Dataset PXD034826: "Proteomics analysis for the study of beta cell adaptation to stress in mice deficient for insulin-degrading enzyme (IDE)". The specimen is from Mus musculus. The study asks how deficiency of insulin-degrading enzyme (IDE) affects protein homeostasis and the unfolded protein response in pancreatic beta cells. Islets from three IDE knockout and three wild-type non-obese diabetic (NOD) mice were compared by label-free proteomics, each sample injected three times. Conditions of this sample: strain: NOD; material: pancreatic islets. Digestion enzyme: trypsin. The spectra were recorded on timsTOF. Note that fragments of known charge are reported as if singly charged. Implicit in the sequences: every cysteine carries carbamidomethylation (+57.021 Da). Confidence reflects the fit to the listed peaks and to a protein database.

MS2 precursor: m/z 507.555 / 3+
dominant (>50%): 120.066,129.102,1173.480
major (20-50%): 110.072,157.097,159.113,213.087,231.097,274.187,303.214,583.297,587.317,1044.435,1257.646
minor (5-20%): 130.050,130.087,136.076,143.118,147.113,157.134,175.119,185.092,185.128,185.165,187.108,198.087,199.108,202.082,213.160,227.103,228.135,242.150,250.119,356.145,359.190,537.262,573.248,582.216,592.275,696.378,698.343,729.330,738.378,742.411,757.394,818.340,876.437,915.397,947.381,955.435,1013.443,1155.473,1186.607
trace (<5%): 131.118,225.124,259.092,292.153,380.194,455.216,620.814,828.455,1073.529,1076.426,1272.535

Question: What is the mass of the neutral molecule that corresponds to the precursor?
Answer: Take the m/z, subtract 1.00728, multiply what remains by 3, and you get 1519.643 Da.

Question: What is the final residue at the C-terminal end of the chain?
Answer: Residue: threonine (T).

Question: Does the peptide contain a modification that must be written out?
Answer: None to report.

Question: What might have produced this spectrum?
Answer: PEEVHHGEEEVET (0.99)

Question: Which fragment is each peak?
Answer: {"110.072": "immonium H", "120.066": "y1+", "199.108": "a2+", "227.103": "b2+", "231.097": "y2-H2O+", "356.145": "b3+", "455.216": "b4+", "592.275": "b5+", "729.330": "b6+", "915.397": "b8+", "1044.435": "b9+", "1155.473": "b10-H2O+", "1173.480": "b10+", "1272.535": "b11+"}

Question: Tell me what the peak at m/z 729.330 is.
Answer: m/z 729.330: b6+, the first 6 residues (PEEVHH), charge 1+.